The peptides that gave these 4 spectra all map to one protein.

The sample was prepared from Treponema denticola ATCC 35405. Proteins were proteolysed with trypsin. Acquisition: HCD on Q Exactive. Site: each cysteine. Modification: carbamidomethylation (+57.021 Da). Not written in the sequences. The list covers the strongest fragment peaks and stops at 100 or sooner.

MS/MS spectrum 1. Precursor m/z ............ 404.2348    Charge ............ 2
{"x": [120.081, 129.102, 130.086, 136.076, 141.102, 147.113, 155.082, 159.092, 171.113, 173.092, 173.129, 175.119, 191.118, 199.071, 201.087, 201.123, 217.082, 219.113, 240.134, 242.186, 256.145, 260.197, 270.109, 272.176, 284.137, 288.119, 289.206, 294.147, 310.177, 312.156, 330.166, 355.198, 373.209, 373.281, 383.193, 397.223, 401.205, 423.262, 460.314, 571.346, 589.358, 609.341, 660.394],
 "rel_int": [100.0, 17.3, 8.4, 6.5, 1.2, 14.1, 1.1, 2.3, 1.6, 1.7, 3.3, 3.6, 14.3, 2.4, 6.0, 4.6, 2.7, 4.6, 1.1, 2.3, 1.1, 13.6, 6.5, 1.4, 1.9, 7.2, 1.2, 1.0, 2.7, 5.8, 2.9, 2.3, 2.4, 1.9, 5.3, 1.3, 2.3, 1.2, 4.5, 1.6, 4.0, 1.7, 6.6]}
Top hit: FAESILK 99%
Peak annotations: y1 (147.113), y2 (260.197), y3 (373.281), y4 (460.314), y5 (589.358), y6 (660.394), b2 (219.113), y1-18 (129.102), y1-17 (130.086), y2-18 (242.186), y5-18 (571.346), a2 (191.118), int(AE-28) (173.092), int(SI-28) (173.129), int(ES-18) (199.071), int(AE) (201.087), int(SI) (201.123), int(ES) (217.082), int(AES-18) (270.109), int(AES) (288.119), int(ESI-18) (312.156), int(ESI) (330.166), int(AESI) (401.205), imm(F) (120.081)

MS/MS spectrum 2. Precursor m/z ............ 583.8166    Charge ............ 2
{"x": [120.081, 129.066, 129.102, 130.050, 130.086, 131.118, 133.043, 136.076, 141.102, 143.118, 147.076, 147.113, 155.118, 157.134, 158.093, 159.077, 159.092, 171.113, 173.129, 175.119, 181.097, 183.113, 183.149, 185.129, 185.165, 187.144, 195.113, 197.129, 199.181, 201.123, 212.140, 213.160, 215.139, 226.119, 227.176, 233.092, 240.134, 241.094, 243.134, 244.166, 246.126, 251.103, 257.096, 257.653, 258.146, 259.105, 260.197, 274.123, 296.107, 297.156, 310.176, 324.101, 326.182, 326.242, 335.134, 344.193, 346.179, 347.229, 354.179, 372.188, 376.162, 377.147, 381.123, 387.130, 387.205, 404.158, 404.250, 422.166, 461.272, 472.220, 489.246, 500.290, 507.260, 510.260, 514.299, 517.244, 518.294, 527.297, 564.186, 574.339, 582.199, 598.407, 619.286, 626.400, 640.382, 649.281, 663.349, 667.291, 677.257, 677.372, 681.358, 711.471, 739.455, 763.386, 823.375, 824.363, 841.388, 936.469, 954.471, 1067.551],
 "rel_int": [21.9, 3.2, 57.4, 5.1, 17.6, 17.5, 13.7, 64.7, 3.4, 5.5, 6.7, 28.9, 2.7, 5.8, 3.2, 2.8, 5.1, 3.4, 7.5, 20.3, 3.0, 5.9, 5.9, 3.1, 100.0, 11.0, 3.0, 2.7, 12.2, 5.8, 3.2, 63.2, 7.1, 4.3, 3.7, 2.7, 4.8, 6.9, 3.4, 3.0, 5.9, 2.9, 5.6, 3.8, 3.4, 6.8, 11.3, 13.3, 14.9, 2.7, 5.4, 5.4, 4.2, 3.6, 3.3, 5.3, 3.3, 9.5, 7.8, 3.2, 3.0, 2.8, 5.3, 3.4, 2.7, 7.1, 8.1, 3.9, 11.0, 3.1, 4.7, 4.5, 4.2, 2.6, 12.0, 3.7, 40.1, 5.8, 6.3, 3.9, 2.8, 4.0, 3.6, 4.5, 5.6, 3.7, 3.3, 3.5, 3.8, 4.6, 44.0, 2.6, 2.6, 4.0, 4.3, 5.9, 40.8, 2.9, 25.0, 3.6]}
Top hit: VLLCYGGGSIK 99%
Peak annotations: y1 (147.113), y2 (260.197), y3 (347.229), y4 (404.250), y5 (461.272), y6 (518.294), y7 (681.358), y8 (841.388), y9 (954.471), y10 (1067.551), b2 (213.160), b3 (326.242), b7 (763.386), y1-18 (129.102), y1-17 (130.086), y7-18 (663.349), y8-18 (823.375), y8-17 (824.363), y9-18 (936.469), a2 (185.165), int(SI-28) (173.129), int(SI-18) (183.113), int(LL-28) (199.181), int(SI) (201.123), int(LL) (227.176), int(GSI-18) (240.134), int(LC-28) (246.126), int(GSI) (258.146), int(GGGS) (259.105), int(LC) (274.123), int(CY-28) (296.107), int(CY) (324.101), int(YGGG) (335.134), int(CYG) (381.123), int(LLC) (387.205), imm(C(cam)) (133.043), imm(Y) (136.076)

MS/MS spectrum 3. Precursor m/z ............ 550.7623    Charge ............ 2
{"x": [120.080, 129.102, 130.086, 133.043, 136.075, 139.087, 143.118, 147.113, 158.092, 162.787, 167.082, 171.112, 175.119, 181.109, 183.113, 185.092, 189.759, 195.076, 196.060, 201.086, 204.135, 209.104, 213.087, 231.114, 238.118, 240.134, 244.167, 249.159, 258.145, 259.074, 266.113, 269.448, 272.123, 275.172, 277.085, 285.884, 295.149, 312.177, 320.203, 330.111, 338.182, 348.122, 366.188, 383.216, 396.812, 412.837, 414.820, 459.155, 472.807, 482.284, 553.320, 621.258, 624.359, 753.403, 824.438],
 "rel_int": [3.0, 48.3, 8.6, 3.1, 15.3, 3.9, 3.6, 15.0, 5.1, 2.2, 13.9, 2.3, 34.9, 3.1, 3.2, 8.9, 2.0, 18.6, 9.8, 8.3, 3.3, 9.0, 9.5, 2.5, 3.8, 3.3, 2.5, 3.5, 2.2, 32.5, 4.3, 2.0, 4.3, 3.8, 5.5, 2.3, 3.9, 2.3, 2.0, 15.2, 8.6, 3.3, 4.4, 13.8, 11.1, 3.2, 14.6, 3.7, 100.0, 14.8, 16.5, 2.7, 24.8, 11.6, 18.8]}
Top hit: EM(ox)AEAAVAHR 99%
Peak annotations: y1 (175.119), y2 (312.177), y3 (383.216), y4 (482.284), y5 (553.320), y6 (624.359), y7 (753.403), y8 (824.438), b2 (277.085), b3 (348.122), y1-17 (158.092), y2-17 (295.149), y3-17 (366.188), b2-64 (213.087), b2-18 (259.074), b3-18 (330.111), b4-18 (459.155), int(AEA) (272.123)

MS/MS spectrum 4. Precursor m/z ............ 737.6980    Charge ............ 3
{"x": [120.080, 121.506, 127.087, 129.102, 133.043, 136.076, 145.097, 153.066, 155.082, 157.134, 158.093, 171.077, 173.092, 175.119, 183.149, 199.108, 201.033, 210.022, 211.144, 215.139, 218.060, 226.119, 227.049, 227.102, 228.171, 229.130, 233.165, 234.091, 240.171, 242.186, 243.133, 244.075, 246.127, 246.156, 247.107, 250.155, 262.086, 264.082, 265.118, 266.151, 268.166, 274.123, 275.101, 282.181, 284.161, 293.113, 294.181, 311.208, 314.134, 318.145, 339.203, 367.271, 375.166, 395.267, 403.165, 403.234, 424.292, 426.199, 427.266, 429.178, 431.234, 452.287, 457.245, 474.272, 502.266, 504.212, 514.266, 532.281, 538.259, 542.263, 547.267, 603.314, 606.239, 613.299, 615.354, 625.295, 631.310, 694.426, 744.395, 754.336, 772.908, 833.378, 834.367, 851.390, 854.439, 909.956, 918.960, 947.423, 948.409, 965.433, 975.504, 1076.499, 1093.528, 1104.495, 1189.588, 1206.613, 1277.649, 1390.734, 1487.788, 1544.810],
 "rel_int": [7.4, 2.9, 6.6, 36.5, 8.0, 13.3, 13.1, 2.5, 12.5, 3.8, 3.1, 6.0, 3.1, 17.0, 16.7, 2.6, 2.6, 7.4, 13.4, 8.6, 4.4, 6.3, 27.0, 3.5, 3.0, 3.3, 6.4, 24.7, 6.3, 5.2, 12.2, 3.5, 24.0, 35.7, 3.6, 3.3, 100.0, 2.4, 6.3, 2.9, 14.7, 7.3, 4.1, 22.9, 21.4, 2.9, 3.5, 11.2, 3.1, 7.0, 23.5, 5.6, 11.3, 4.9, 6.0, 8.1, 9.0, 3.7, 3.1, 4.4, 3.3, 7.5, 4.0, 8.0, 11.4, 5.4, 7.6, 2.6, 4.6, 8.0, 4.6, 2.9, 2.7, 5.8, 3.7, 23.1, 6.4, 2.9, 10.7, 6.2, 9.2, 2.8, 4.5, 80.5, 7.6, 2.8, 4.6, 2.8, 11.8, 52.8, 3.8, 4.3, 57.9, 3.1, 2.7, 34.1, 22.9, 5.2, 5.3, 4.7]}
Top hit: TCIEYGPLAIKNPESYEAR 99%
Peak annotations: y1 (175.119), y2 (246.156), y4 (538.259), y5 (625.295), y6 (754.336), y7 (851.390), y7^2 (426.199), y8 (965.433), y9 (1093.528), y9^2 (547.267), y10 (1206.613), y11 (1277.649), y12 (1390.734), y13 (1487.788), y13^2 (744.395), y14 (1544.810), y14^2 (772.908), y15^2 (854.439), y17^2 (975.504), b2 (262.086), b3 (375.166), b4 (504.212), y1-17 (158.093), y2-17 (229.130), y7-18 (833.378), y7-17 (834.367), y8-18 (947.423), y8-17 (948.409), y9-17 (1076.499), y10-17 (1189.588), b2-18 (244.075), a2 (234.091), int(GP-28) (127.087), int(GP) (155.082), int(PL-28) (183.149), int(PE-28) (199.108), int(PL) (211.144), int(IE-28) (215.139), int(PE) (227.102), int(IK) (242.186), int(IE) (243.133), int(CI-28) (246.127), int(EY-28) (265.118), int(GPL) (268.166), int(CI) (274.123), int(EY-18) (275.101), int(PLA) (282.181), int(EY) (293.113), int(PES) (314.134), int(YGP) (318.145), int(GPLA) (339.203), int(PLAI) (395.267), int(CIE) (403.165), int(AIKN) (427.266), int(PESYE) (606.239), imm(C(cam)) (133.043), imm(Y) (136.076)

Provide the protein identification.
Alcohol dehydrogenase, iron-containing (TDE_1915, Q73LF0).

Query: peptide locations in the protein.
VLLCYGGGSIK (33-43), FAESILK (216-222), TCIEYGPLAIKNPESYEAR (223-241), EMAEAAVAHR (357-366).

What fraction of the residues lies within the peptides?
Coverage by residue: 47 of 391 (12%).